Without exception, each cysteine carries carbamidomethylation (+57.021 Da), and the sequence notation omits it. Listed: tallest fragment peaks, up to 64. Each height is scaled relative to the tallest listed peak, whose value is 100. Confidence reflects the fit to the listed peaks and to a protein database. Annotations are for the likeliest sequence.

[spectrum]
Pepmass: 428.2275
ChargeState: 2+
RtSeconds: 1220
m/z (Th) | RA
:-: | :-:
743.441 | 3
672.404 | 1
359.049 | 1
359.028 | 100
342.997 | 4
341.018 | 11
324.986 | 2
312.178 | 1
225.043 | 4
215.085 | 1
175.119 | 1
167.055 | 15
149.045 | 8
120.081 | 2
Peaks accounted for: 120.081 imm F; 175.119 y1; 312.178 y2
Potential peptides: {"[Gln->pyro-Glu]-QFLTAHR": 0.90}
Modifications: cyclisation to pyroglutamate on the N-terminus | Elemental formula: C39H58N12O10 | Monoisotopic mass: 854.4399 Da | Explained intensity: 3% | Cleavages seen: 2 of 6 | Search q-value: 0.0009 | Protein match: Protoporphyrinogen oxidase (PPOX, P50336) | Precursor neutral mass: 854.440 Da | Order not shown by the fragments: Q1-A5

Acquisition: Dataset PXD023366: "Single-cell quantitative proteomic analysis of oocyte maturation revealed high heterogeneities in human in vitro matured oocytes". The sample originates from Homo sapiens. Sample conditions: material: oocyte (single cell); time: germinal vesicle stage; treatment: none (immature). The protein sample was treated with trypsin for digestion. MS instrument: Q Exactive HF | fragmentation: HCD.